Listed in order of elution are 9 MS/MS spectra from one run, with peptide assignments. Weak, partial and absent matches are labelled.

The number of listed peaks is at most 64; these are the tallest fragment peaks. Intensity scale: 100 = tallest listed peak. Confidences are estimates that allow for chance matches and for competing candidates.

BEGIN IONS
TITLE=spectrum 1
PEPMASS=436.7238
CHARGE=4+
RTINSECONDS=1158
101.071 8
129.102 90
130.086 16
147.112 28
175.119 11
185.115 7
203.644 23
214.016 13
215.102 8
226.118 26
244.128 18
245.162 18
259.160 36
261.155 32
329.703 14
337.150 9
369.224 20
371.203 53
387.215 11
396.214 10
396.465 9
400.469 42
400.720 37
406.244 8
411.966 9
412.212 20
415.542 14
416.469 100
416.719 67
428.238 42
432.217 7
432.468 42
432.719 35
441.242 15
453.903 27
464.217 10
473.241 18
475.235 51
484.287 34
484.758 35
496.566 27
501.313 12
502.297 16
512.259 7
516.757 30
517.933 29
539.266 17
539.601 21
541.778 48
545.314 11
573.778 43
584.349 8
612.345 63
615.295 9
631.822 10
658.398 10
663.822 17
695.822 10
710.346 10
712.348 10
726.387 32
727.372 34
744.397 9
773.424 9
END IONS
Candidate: KFANYSIM[Oxidation]N[Deamidated]LQNRK
Match confidence: long shot, 25%
Alternative assignments: ENQKLQASENDLLNK [long shot, 10%]
Neutral mass: 1742.866 Da
Peak labels (best match): 101.071 -> imm Q; 129.102 -> y1-H2O+; 130.086 -> y1-NH3+; 147.112 -> y1+; 329.703 -> y5++; 387.215 -> y6++; 432.468 -> p-NH3++++; 432.719 -> p-NH3++++ isotope; 539.266 -> y13+++; 539.601 -> y13+++ isotope; 545.314 -> y4+; 658.398 -> y5+; 773.424 -> y6+

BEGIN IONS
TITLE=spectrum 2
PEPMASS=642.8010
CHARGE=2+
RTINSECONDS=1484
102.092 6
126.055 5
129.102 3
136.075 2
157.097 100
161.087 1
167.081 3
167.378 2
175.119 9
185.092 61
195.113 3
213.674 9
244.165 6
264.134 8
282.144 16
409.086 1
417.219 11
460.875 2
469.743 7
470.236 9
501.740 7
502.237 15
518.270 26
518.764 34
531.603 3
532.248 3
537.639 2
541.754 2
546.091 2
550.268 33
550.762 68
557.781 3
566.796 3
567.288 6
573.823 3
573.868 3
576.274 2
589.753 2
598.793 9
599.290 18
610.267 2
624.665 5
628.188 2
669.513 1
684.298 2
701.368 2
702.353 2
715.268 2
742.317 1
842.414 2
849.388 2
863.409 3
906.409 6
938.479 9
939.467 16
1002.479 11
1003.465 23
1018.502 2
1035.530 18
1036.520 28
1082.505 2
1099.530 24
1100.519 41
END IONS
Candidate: SPPPGM[Oxidation]GLN[Deamidated]QNR
Match confidence: very likely, 95%
Alternative assignments: none
Neutral mass: 1283.587 Da
Residues whose order the peaks leave open: G7-L8, Q10-N11
Peak labels: 157.097 -> a2+; 167.081 -> b2-H2O+; 175.119 -> y1+; 185.092 -> b2+; 195.113 -> int. PP; 264.134 -> b3-H2O+; 282.144 -> b3+; 417.219 -> y3+; 470.236 -> y9-CH4SO++; 502.237 -> y9++; 518.764 -> y10-CH4SO++; 532.248 -> y4+; 550.762 -> y10++; 567.288 -> y11-CH4SO++; 576.274 -> b7-CH4SO+; 599.290 -> y11++; 702.353 -> y6+; 842.414 -> y8-CH4SO+; 849.388 -> y7+; 906.409 -> y8+; 939.467 -> y9-CH4SO+; 1003.465 -> y9+; 1036.520 -> y10-CH4SO+; 1100.519 -> y10+

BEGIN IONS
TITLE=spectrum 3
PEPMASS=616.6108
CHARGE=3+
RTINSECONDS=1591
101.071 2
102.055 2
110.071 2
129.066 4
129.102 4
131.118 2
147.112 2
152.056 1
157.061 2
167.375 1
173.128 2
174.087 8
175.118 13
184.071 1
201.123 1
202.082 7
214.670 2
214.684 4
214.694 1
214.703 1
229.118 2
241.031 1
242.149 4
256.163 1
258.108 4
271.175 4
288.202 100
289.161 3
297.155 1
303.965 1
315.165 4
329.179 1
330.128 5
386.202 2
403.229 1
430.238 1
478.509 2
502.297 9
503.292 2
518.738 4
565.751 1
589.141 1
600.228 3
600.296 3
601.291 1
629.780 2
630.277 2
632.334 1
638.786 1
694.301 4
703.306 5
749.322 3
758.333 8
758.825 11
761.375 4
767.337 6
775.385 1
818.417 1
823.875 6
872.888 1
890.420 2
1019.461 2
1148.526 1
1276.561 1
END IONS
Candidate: NSLQEQ[Deamidated]QEEEEEARK
Match confidence: toss-up, 55%
Alternative assignments: NSLQEQQ[Deamidated]EEEEEARK [toss-up, 45%]
Neutral mass: 1846.811 Da
Peak labels (best match): 101.071 -> imm Q; 102.055 -> imm E; 129.102 -> y1-H2O+; 147.112 -> y1+; 174.087 -> a2+; 184.071 -> b2-H2O+; 202.082 -> b2+; 297.155 -> b3-H2O+; 315.165 -> b3+; 329.179 -> int. SLQ; 330.128 -> int. EEA; 503.292 -> y4+; 565.751 -> y9-NH3++; 629.780 -> y10-H2O++; 630.277 -> y10-NH3++; 632.334 -> y5+; 638.786 -> y10++; 694.301 -> y11-H2O++; 703.306 -> y11++; 758.333 -> y12-H2O++; 758.825 -> y12-NH3++; 761.375 -> y6+; 767.337 -> y12++; 823.875 -> y13++; 890.420 -> y7+; 1019.461 -> y8+; 1276.561 -> y10+

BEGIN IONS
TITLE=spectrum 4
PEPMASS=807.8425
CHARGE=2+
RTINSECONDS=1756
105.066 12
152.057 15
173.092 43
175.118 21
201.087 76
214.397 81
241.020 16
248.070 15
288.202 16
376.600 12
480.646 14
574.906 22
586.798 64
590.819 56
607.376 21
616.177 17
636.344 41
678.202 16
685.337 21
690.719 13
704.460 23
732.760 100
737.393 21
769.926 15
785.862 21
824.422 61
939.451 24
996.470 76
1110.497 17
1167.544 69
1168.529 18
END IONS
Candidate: AESC[Carbamidomethyl]GNGN[Deamidated]STGYQIR
Match confidence: near certain, 99%
Alternative assignments: none
Neutral mass: 1613.670 Da
Residues whose order the peaks leave open: A1-E2, S3-C4, G5-N6, G11-Q13
Peak labels: 173.092 -> a2+; 175.118 -> y1+; 201.087 -> b2+; 248.070 -> int. SC[Carbamidomethyl]; 288.202 -> y2+; 636.344 -> y5+; 737.393 -> y6+; 824.422 -> y7+; 939.451 -> y8+; 996.470 -> y9+; 1167.544 -> y11+

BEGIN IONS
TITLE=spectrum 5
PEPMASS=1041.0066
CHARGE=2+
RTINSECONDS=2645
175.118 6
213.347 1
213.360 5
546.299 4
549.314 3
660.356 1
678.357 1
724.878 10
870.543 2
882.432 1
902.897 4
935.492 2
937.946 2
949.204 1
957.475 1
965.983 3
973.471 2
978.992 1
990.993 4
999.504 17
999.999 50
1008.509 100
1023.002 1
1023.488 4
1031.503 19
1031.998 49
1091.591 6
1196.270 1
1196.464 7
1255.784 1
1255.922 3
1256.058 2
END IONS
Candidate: QLM[Oxidation]QDELDRKEEQVFR via the M+1 peak
Match confidence: very likely, 90%
Alternative assignments: none
Neutral mass: 2079.999 Da (M+1 peak)
Residues whose order the peaks leave open: Q1-D5, L7-D8, K10-E11, Q13-F15
Peak labels: 175.118 -> y1+; 546.299 -> y8++; 549.314 -> y4+; 660.356 -> y10++; 678.357 -> y5+; 724.878 -> y11++; 935.492 -> y7+; 1008.509 -> p-CH4SO++; 1031.503 -> p-H2O++; 1031.998 -> p-NH3++; 1091.591 -> y8+

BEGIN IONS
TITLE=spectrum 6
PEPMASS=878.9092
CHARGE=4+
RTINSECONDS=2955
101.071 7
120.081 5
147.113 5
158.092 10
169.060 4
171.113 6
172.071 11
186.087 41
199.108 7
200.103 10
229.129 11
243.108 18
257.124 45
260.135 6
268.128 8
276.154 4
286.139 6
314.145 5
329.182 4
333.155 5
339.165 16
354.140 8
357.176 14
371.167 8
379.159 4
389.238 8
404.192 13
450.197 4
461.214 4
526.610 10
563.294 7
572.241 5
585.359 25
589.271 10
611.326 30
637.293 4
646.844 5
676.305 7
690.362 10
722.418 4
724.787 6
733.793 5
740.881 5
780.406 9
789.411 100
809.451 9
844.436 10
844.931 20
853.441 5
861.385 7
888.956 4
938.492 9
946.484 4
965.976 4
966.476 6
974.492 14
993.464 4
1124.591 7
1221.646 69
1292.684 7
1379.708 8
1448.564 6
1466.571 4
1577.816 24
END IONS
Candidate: NAAFGQSGGAN[Deamidated]SDSNSVGNAQPTSAPSVESHPVLEK
Match confidence: toss-up, 50%
Alternative assignments: NAAFGQSGGANSDSN[Deamidated]SVGNAQPTSAPSVESHPVLEK [long shot, 35%]
Neutral mass: 3511.608 Da
Peak labels (best match): 101.071 -> imm Q; 120.081 -> imm F; 147.113 -> y1+; 158.092 -> a2+; 169.060 -> b2-NH3+; 171.113 -> int. PT-CO; 172.071 -> int. GN; 186.087 -> b2+; 199.108 -> int. PT; 200.103 -> int. AQ; 229.129 -> a3+; 243.108 -> int. GNA; 257.124 -> b3+; 268.128 -> int. PTS-H2O; 276.154 -> y2+; 286.139 -> int. PTS; 314.145 -> int. NAQ; 333.155 -> int. FGQ; 354.140 -> int. ESH; 357.176 -> int. PTSA; 371.167 -> int. GNAQ; 389.238 -> y3+; 404.192 -> b4+; 461.214 -> b5+; 526.610 -> y15+++; 572.241 -> b6-NH3+; 585.359 -> y5+; 589.271 -> b6+; 611.326 -> y11++; 637.293 -> int. PSVESH; 646.844 -> y12++; 676.305 -> b7+; 690.362 -> y13++; 722.418 -> y6+; 740.881 -> y14++; 780.406 -> y15-H2O++; 789.411 -> y15++; 809.451 -> y7+; 844.436 -> y16-H2O++; 844.931 -> y16-NH3++; 853.441 -> y16++; 861.385 -> b10+; 888.956 -> y17++; 938.492 -> y8+; 965.976 -> y19-NH3++; 966.476 -> y19-NH3++ isotope; 974.492 -> y19++; 1124.591 -> y10+; 1221.646 -> y11+; 1292.684 -> y12+; 1379.708 -> y13+; 1448.564 -> b16-H2O+; 1466.571 -> b16+; 1577.816 -> y15+

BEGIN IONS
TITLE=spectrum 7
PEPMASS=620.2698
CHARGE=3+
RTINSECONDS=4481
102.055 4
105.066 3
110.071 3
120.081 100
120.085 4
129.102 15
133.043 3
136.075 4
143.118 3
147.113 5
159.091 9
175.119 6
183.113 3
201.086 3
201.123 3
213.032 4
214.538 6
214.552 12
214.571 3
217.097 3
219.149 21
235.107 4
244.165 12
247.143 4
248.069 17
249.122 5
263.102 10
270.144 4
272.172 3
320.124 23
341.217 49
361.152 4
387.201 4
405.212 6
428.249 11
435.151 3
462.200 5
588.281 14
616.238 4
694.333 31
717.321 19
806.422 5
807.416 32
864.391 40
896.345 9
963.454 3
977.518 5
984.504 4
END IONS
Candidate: SC[Carbamidomethyl]LTN[Deamidated]GFDVFEC[Carbamidomethyl]SPPK
Match confidence: very likely, 90%
Alternative assignments: none
Neutral mass: 1857.788 Da
Residues whose order the peaks leave open: S1-C2, N5-D8
Peak labels: 102.055 -> imm E; 120.081 -> imm F; 129.102 -> y1-H2O+; 133.043 -> imm C(cam); 147.113 -> y1+; 219.149 -> int. VF-CO; 235.107 -> int. FD-CO; 244.165 -> y2+; 247.143 -> int. VF; 248.069 -> b2+; 263.102 -> int. FD; 320.124 -> int. N[Deamidated]GF; 341.217 -> y3+; 361.152 -> b3+; 428.249 -> y4+; 435.151 -> int. N[Deamidated]GFD; 462.200 -> b4+; 588.281 -> y5+; 616.238 -> b6-H2O+; 717.321 -> y6+; 864.391 -> y7+; 896.345 -> b8+; 963.454 -> y8+

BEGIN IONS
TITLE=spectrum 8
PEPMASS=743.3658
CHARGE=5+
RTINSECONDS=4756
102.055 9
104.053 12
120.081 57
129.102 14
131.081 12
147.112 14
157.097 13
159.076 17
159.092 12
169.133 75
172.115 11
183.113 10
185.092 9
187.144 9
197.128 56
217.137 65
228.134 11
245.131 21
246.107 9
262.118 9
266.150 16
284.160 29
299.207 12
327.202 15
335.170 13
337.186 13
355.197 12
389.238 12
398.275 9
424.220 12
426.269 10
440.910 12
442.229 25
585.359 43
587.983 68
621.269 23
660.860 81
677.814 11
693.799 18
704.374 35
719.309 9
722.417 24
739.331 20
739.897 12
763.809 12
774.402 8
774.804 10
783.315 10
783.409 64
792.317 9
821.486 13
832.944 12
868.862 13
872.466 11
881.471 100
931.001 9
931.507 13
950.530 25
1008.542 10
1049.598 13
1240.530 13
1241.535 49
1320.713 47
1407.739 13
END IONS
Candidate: GTGFNQNN[Deamidated]GTGSENFGLGVVPVSASPSSVEVHPVLEK
Match confidence: toss-up, 60%
Alternative assignments: GTGFNQNNGTGSEN[Deamidated]FGLGVVPVSASPSSVEVHPVLEK [long shot, 15%]
Neutral mass: 3711.793 Da
Peak labels (best match): 102.055 -> imm E; 120.081 -> imm F; 129.102 -> y1-H2O+; 131.081 -> a2+; 147.112 -> y1+; 157.097 -> int. GV; 159.076 -> b2+; 169.133 -> int. VP-CO; 185.092 -> int. SP; 197.128 -> int. VP; 228.134 -> int. GLG; 246.107 -> int. TGS; 262.118 -> int. FN; 266.150 -> int. PVS-H2O; 284.160 -> int. PVS; 327.202 -> int. GLGV; 355.197 -> int. PVSA; 389.238 -> y3+; 440.910 -> y12+++; 442.229 -> int. PVSAS; 585.359 -> y5+; 587.983 -> y17+++; 660.860 -> y12++; 704.374 -> y13++; 719.309 -> b7+; 722.417 -> y6+; 739.897 -> y14++; 774.402 -> y15-H2O++; 783.409 -> y15++; 821.486 -> y7+; 832.944 -> y16++; 872.466 -> y17-H2O++; 881.471 -> y17++; 931.001 -> y18++; 931.507 -> y18++ isotope; 950.530 -> y8+; 1049.598 -> y9+; 1320.713 -> y12+; 1407.739 -> y13+

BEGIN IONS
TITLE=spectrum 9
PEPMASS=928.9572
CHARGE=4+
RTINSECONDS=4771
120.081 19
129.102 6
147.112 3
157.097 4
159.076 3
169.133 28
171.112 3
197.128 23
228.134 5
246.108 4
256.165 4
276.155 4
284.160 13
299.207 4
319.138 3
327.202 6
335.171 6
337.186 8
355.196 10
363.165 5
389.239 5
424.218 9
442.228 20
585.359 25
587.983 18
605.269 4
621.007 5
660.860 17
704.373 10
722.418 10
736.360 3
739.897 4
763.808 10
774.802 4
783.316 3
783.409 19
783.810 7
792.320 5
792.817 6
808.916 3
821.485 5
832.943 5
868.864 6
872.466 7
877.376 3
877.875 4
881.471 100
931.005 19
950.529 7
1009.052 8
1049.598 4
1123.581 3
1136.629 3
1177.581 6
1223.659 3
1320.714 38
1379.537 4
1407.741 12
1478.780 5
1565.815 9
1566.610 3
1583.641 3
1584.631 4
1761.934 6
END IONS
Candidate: GTGFNQNN[Deamidated]GTGSENFGLGVVPVSASPSSVEVHPVLEK
Match confidence: likely, 70%
Alternative assignments: GTGFNQN[Deamidated]NGTGSENFGLGVVPVSASPSSVEVHPVLEK [long shot, 15%]; GTGFNQNNGTGSEN[Deamidated]FGLGVVPVSASPSSVEVHPVLEK [long shot, 10%]
Neutral mass: 3711.800 Da
Peak labels (best match): 120.081 -> imm F; 129.102 -> y1-H2O+; 147.112 -> y1+; 157.097 -> int. GV; 159.076 -> b2+; 169.133 -> int. VP-CO; 171.112 -> int. GL; 197.128 -> int. VP; 228.134 -> int. GLG; 246.108 -> int. TGS; 256.165 -> int. GVV; 276.155 -> y2+; 284.160 -> int. PVS; 319.138 -> int. GFN; 327.202 -> int. GLGV; 335.171 -> a4+; 355.196 -> int. PVSA; 363.165 -> b4+; 389.239 -> y3+; 442.228 -> int. PVSAS; 585.359 -> y5+; 587.983 -> y17+++; 605.269 -> b6+; 621.007 -> y18+++; 660.860 -> y12++; 704.373 -> y13++; 722.418 -> y6+; 739.897 -> y14++; 783.409 -> y15++; 821.485 -> y7+; 832.943 -> y16++; 872.466 -> y17-H2O++; 881.471 -> y17++; 931.005 -> y18++; 950.529 -> y8+; 1009.052 -> y20++; 1049.598 -> y9+; 1136.629 -> y10+; 1223.659 -> y11+; 1320.714 -> y12+; 1379.537 -> b14+; 1407.741 -> y13+; 1478.780 -> y14+; 1565.815 -> y15+; 1566.610 -> b16-NH3+; 1583.641 -> b16+; 1584.631 -> b16+ isotope; 1761.934 -> y17+

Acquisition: The sample derives from Mus musculus. The study aims to find brain RNA-binding proteins that prefer m6A-modified RNA. Biotinylated RNA baits from a known m6A site in the Dlg4 (PSD-95) mRNA 3'-UTR, carrying m6A or unmodified A, were used for pulldowns from mouse brain lysate. Enrichment was compared against the A-RNA and no-RNA pulldowns. Digestion protease: trypsin. Instrument for these spectra: Q Exactive HF.